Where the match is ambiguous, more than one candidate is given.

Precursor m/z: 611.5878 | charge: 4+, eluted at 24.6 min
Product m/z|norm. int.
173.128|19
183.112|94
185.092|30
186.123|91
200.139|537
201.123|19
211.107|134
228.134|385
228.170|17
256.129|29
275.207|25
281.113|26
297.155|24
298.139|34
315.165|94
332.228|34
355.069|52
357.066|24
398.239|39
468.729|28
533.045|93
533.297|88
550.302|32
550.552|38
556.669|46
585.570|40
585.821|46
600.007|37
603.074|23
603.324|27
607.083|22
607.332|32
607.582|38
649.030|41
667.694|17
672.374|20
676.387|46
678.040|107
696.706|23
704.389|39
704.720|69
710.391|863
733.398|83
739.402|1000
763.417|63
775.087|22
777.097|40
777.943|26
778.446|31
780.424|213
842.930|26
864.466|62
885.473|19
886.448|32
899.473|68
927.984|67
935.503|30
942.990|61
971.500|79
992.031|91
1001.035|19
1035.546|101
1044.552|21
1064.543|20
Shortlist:
#1 NLSPSFSRPASTIARPNMALGKK | strong
Formula: C106H179N33O31S | Cleavages seen: 9 of 22 | Source protein: Lysine-rich nucleolar protein 1 (KNOP1, Q1ED39) | Residues: 385-407 | Protein's organism: Homo sapiens | Residues the ladder does not order: S7-R8, P9-L20
Peak labels:
173.128,int(LS-CO)
183.112,int(LS-H2O)
185.092,int(SP)
186.123,int(GK)
200.139,a2
201.123,int(LS)
211.107,b2-NH3
228.134,b2
256.129,int(PAS)
275.207,y2
297.155,b3-H2O
298.139,b3-NH3
315.165,b3
332.228,y3
533.045,y20++++
533.297,y20++++ 13C
600.007,y17+++
607.083,p-H2O++++
607.332,p-NH3++++
607.582,p-NH3++++ 13C
649.030,y18+++
678.040,y19+++
710.391,y20+++
739.402,y21+++
777.097,y22+++
777.943,y15++
778.446,y15++ 13C
Probably mixed in: VKEPSVQEATSTSDILK (3+), giving b2 228.170, y6 676.387, y7 763.417, y8 864.466, y9 935.503, y10 1064.543

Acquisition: The origin of the sample is Homo sapiens. Experimental condition: strain: HEK293T; material: cells. The protease used was trypsin. Fragmentation: HCD.